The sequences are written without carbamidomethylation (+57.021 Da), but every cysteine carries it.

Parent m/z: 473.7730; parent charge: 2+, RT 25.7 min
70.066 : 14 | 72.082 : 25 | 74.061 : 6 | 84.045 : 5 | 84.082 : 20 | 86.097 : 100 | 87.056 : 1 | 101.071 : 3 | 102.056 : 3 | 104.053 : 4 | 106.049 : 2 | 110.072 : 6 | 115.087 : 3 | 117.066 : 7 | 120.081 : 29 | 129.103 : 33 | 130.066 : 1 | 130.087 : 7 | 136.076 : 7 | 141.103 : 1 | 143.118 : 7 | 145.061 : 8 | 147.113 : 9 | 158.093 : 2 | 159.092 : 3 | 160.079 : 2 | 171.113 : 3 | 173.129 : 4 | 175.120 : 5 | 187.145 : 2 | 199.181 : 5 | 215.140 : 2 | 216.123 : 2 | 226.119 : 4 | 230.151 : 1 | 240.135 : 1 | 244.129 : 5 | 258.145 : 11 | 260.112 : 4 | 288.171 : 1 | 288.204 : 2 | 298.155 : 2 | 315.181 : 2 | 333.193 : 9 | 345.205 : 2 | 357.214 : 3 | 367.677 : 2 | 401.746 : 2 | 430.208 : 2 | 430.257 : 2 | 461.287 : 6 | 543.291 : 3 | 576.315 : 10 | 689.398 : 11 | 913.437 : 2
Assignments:
| m/z | ion |
|---|---|
| 86.097 | L/I immonium |
| 129.103 | y(1)-H2O |
| 84.082 | K-NH3 immonium |
| 258.145 | b(3) |
| 689.398 | y(5) |
| 576.315 | y(4) |
| 333.193 | y(2) |
| 147.113 | y(1) |
| 145.061 | b(2) |
| 143.118 | internal GL-CO |
| 130.087 | y(1)-NH3 |
| 117.066 | a(2) |
| 461.287 | y(3) |
| 244.129 | internal DK |
| 357.214 | internal LDK |
| 171.113 | internal GL |
| 543.291 | internal LDKW |
| 159.092 | W immonium |
| 401.746 | y(6)++ |
| 430.257 | y(7)++ |
| 345.205 | y(5)++ |
| 430.208 | internal DKW |
| 315.181 | y(2)-H2O |
| 230.151 | a(3) |
| 240.135 | b(3)-H2O |
Best match: SGLLDKWK
Estimated confidence: 99%
Precursor mass error: +3.3 ppm; Matched intensity: 65%; Cleavages seen: 7 of 7; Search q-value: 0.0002; Order not fixed by the main ion series: none

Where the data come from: Sampled organism(s): Mus musculus. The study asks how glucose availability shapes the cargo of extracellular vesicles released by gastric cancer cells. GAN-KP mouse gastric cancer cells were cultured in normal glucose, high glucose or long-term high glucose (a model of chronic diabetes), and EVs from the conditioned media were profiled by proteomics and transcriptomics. Conditions of this sample: strain: GAN-KP gastric cancer cells; material: extracellular vesicles from conditioned medium. Protease used: trypsin. Spectrometer: Q Exactive.